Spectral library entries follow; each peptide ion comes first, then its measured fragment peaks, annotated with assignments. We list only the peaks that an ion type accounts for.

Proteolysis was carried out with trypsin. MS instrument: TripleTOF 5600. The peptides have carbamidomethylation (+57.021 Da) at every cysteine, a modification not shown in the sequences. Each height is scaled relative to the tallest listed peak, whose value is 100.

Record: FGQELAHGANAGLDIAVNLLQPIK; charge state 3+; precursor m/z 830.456
147.114  19 [y1]
229.119  9 [int(LD)]
327.201  8 [int(VNL)]
341.221  8 [int(NLL)]
357.252  100 [y3]
462.197  9 [b4]
467.295  24 [y4-H2O]
468.286  29 [y4-NH3]
485.311  76 [y4]
577.275  9 [b12++]
598.389  18 [y5]
633.812  10 [b13++]
711.469  17 [y6]
774.882  12 [b16-NH3++]
783.391  43 [b7]
808.498  9 [y7-NH3]
825.520  60 [y7]
832.938  17 [b17++]
889.946  13 [b18++]
911.451  11 [b9]
924.590  59 [y8]
995.622  71 [y9]
1025.467  19 [b10]
1096.516  13 [b11]
1108.709  18 [y10]
1153.540  26 [b12]
1223.736  20 [y11]
1266.623  15 [b13]
1381.651  52 [b14]
1494.729  7 [b15]
1565.792  13 [b16]
1566.795  15 [b16 iso1]
1891.989  37 [b19]
2005.054  42 [b20]
2133.108  46 [b21]
2343.239  11 [b23]
2489.360  42 [precursor]
Match probability: 0.99

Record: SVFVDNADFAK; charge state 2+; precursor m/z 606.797
120.081  55 [immonium F]
130.087  16 [y1-NH3]
159.111  32 [a2]
187.107  22 [b2]
218.152  10 [y2]
230.078  10 [int(DN)]
247.141  10 [int(VF)]
334.175  19 [b3]
365.215  13 [y3]
480.254  19 [y4]
665.315  13 [y6]
780.349  100 [y7]
879.422  60 [y8]
1026.482  77 [y9]
Match probability: 0.99

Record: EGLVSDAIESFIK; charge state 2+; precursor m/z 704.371
120.083  5 [immonium F]
129.101  2 [y1-H2O]
169.059  2 [b2-H2O]
187.071  8 [b2]
235.109  4 [int(SF)]
272.159  3 [a3]
282.147  5 [b3-H2O]
300.154  22 [b3]
381.210  6 [b4-H2O]
387.187  4 [int(SDAI)]
399.219  5 [b4]
468.246  8 [b5-H2O]
494.297  10 [y4]
583.271  5 [b6-H2O]
623.341  15 [y5]
654.306  7 [b7-H2O]
736.411  7 [y6]
767.389  4 [b8-H2O]
807.461  15 [y7]
896.431  1 [b9-H2O]
914.437  1 [b9]
922.488  17 [y8]
991.512  2 [y9-H2O]
1009.521  100 [y9]
1090.574  1 [y10-H2O]
1091.554  2 [y10-NH3]
1108.592  31 [y10]
1221.689  1 [y11]
1261.614  1 [b12]
Match probability: 0.99

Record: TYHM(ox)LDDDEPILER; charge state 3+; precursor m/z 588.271
110.070  9 [immonium H]
175.116  19 [y1]
211.142  14 [int(PI)]
229.118  9 [int(LD)]
417.251  33 [y3]
530.331  26 [y4]
568.713  14 [b9++]
627.381  100 [y5]
892.352  9 [b7]
986.484  9 [y8]
1007.372  9 [b8]
1072.415  14 [b9-CH4SO]
Match probability: 0.99

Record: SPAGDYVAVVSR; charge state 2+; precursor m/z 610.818
157.097  8 [a2]
169.098  5 [int(PA)]
185.092  8 [b2]
238.119  5 [b3-H2O]
256.128  10 [b3]
262.151  5 [y2]
341.149  8 [int(PAGD)]
361.218  8 [y3]
531.319  35 [y5]
630.398  18 [y6]
793.457  34 [y7]
908.492  5 [y8]
965.502  47 [y9]
1036.546  36 [y10]
1220.625  100 [precursor]
Match probability: 0.99

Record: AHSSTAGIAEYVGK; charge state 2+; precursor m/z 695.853
110.072  3 [immonium H]
129.104  2 [y1-H2O]
136.078  7 [immonium Y]
147.112  1 [y1]
181.108  4 [a2]
204.135  7 [y2]
209.103  23 [b2]
225.098  2 [int(HS)]
278.123  3 [b3-H2O]
296.133  8 [b3]
303.203  6 [y3]
364.150  3 [int(AEY)]
365.159  2 [b4-H2O]
466.199  2 [b5-H2O]
466.266  6 [y4]
537.236  2 [b6-H2O]
555.253  4 [b6]
612.269  5 [b7]
660.336  3 [y13++]
666.346  6 [y6]
686.845  14 [precursor-H2O++]
707.359  2 [b8-H2O]
725.357  5 [b8]
796.392  4 [b9]
836.453  7 [y8]
907.417  1 [b10-H2O]
907.486  5 [y9]
925.443  6 [b10]
1008.533  3 [y10]
1070.492  1 [b11-H2O]
1088.494  3 [b11]
1095.569  7 [y11]
1164.584  3 [y12-H2O]
1182.594  24 [y12]
1187.580  4 [b12]
1390.696  100 [precursor]
Match probability: 0.99